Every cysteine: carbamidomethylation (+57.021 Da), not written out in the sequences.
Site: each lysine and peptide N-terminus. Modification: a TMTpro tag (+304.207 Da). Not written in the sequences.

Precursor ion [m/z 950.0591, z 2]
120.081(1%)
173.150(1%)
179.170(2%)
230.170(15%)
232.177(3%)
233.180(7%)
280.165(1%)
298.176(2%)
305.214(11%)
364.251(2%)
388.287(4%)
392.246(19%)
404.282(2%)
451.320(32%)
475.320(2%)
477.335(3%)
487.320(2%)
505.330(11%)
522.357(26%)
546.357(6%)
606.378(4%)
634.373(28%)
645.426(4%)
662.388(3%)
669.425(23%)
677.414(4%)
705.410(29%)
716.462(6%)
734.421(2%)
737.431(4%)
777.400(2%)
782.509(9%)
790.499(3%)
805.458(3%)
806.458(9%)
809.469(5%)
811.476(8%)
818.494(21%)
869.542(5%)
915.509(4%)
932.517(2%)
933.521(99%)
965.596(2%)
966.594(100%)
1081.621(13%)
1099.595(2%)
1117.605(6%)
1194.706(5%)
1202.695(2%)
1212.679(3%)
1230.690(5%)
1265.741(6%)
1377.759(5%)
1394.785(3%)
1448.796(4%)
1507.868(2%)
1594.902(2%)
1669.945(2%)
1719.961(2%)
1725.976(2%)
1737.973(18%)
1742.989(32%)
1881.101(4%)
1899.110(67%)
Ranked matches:
- SLEALDPSLFAK, probability 99%
Cleavages seen: 11 of 11 | Protein: Splicing factor 3A subunit 3 (SF3A3, A0A9F5J5H8) | Species: Python bivittatus
What each peak is:
F immonium	120.081
internal PSL-H2O	280.165
internal PSL	298.176
intact tag	305.214
a(1)+	364.251
b(1)+	392.246
y(1)+	451.320
a(2)+	477.335
b(2)-H2O+	487.320
b(2)+	505.330
y(2)+	522.357
a(3)+	606.378
b(3)+	634.373
y(3)+	669.425
a(4)+	677.414
b(4)+	705.410
y(4)+	782.509
a(5)+	790.499
b(5)+	818.494
y(5)+	869.542
b(6)-H2O+	915.509
b(6)+	933.521
y(6)+	966.594
y(7)+	1081.621
b(8)-H2O+	1099.595
b(8)+	1117.605
y(8)+	1194.706
a(9)+	1202.695
b(9)-H2O+	1212.679
b(9)+	1230.690
y(9)+	1265.741
b(10)+	1377.759
y(10)+	1394.785
b(11)+	1448.796
y(11)+	1507.868
prec+	1899.110

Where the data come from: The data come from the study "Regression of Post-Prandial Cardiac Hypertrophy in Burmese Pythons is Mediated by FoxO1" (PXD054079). Sample: Python bivittatus. The sample: material: heart ventricle tissue; mixed: pooled feeding timepoints (TMT multiplex). Proteolysis: trypsin. Instrument | Q Exactive HF-X. These are deconvoluted peaks, so an ion of higher charge, the precursor included, can appear at its 1+ m/z.